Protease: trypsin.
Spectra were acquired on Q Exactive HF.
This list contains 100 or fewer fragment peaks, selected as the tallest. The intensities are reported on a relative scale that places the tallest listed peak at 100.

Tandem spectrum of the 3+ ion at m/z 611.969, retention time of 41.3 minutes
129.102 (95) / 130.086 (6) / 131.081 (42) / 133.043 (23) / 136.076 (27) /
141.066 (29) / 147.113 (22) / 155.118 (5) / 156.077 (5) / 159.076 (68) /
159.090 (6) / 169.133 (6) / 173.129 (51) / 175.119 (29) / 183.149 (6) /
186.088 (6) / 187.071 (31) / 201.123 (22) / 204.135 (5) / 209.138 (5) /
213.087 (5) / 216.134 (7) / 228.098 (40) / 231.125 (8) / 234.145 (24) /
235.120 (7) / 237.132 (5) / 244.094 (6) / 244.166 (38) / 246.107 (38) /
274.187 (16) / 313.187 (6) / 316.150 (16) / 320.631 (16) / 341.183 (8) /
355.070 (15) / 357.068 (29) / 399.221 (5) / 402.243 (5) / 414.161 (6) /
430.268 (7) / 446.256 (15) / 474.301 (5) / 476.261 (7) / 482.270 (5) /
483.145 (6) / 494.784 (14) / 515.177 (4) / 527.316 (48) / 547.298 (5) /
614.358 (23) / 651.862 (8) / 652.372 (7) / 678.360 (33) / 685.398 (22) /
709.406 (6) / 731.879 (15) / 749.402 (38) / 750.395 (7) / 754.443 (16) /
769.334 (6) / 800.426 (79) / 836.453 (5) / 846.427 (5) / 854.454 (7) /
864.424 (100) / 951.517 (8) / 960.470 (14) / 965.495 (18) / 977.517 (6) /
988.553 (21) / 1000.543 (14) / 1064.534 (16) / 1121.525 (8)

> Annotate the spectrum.
ion	m/z
y1 +K	147.113
y2 +S	234.145
y4 +PV	430.268
y5 +P	527.316
y8 +GGL	754.443
y9^2 +H	446.256
y10 +P	988.553
y10^2	494.784
y13^2 +SLN	651.862
y14^2 +C(cam)	731.879
b2 +GE	187.071
b3 +G	244.094
y1-18	129.102
y1-17	130.086
y2-18	216.134
a2	159.076
internal GGA	186.088
immonium C(cam)	133.043

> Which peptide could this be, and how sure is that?
- GEGGAC(cam)SLNPHGGLPPVSK | high

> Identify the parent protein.
Uncharacterized protein (DPMN_131114, A0A9D4H414), residues 42 to 60.

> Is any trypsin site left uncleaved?
Zero.